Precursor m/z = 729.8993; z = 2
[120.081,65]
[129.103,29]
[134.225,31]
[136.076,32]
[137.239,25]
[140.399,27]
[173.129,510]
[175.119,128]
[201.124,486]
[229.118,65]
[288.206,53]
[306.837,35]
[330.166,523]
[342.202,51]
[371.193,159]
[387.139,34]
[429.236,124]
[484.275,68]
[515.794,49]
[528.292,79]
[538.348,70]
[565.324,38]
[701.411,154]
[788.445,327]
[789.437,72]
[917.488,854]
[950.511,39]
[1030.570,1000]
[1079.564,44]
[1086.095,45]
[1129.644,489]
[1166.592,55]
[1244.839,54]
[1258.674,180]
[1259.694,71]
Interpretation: SLEVLESYHLLR
Match confidence: firm
Modified residues: none | Chemical formula: C66H107N17O20 | Precursor mass error: -2.6 ppm | Observed mass: 1457.784 Da | Order not fixed by the main ion series: S1-L2, H9-L10
Annotation:
mz,ion
1030.570,y8
917.488,y7
330.166,b3
173.129,a2
1129.644,y9
201.124,b2
788.445,y6
1258.674,y10
701.411,y5
175.119,y1
429.236,b4
538.348,y4
229.118,int(EV)
288.206,y2
342.202,int(LEV)
515.794,y8^2
565.324,y9^2
136.076,Y immonium

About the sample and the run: Species listed for the study: Spodoptera frugiperda and Trichoplusia ni. Experimental condition: strain: High Five; material: cells; extract: tryptic peptides, high pH reversed-phase prefractionated; method: MaxQuant Andromeda peak list, HCD FTMS. Digestion enzyme: trypsin. Peaks come from MaxQuant's processed lists, in which most multiply charged fragments are given as 1+.